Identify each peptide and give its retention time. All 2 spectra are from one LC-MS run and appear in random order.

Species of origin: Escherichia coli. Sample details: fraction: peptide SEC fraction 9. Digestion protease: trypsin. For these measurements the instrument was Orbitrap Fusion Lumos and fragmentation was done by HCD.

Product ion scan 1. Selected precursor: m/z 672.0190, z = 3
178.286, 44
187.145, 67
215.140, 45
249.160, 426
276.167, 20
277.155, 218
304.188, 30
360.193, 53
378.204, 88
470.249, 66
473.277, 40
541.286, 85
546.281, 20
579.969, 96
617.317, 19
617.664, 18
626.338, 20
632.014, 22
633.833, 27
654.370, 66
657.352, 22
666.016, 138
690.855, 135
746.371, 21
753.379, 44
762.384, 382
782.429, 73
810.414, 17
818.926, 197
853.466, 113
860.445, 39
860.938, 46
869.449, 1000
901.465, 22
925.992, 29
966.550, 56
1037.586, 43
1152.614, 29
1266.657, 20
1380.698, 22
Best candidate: YITIE[Methyl]NNDALAQLAGHTR 90%
Fragment matches: 187.145: internal IT-CO, 215.140: internal IT, 249.160: a2, 276.167: y2, 277.155: b2, 360.193: b3-H2O, 378.204: b3, 470.249: y4, 473.277: b4-H2O, 541.286: y5, 579.969: y16³⁺, 617.664: y17³⁺, 633.833: y12²⁺, 654.370: y6, 666.016: p-H2O³⁺, 690.855: y13²⁺, 753.379: y14-H2O²⁺, 762.384: y14²⁺, 782.429: y7, 810.414: y15-NH3²⁺, 818.926: y15²⁺, 853.466: y8, 860.445: y16-H2O²⁺, 860.938: b16-H2O²⁺, 869.449: y16²⁺, 925.992: y17²⁺, 966.550: y9, 1037.586: y10, 1152.614: y11, 1266.657: y12, 1380.698: y13
RT (min): 68.9

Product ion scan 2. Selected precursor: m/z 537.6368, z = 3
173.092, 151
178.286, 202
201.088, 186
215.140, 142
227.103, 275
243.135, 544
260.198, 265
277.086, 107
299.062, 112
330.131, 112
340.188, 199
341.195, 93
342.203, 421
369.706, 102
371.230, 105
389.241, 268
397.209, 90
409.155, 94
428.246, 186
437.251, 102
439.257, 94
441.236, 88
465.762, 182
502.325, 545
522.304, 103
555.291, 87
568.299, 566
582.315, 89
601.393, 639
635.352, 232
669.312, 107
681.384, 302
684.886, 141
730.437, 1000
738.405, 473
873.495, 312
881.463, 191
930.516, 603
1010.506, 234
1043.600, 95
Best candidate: IEVPEIGE[Methyl]EVIEIK 90%
Fragment matches: 173.092: internal GE[Methyl]-CO, 201.088: internal GE[Methyl], 215.140: a2, 227.103: internal PE, 243.135: b2, 260.198: y2, 330.131: internal GE[Methyl]E, 340.188: internal PEI, 342.203: b3, 371.230: y3-H2O, 389.241: y3, 397.209: internal PEIG, 428.246: y7-H2O²⁺, 437.251: y7²⁺, 439.257: b4, 465.762: y8²⁺, 502.325: y4, 522.304: y9²⁺, 568.299: b5, 601.393: y5, 635.352: y11²⁺, 669.312: internal PEIGE[Methyl]E, 681.384: b6, 684.886: y12²⁺, 730.437: y6, 738.405: b7, 873.495: y7, 881.463: b8, 930.516: y8, 1010.506: b9, 1043.600: y9
RT (min): 88.9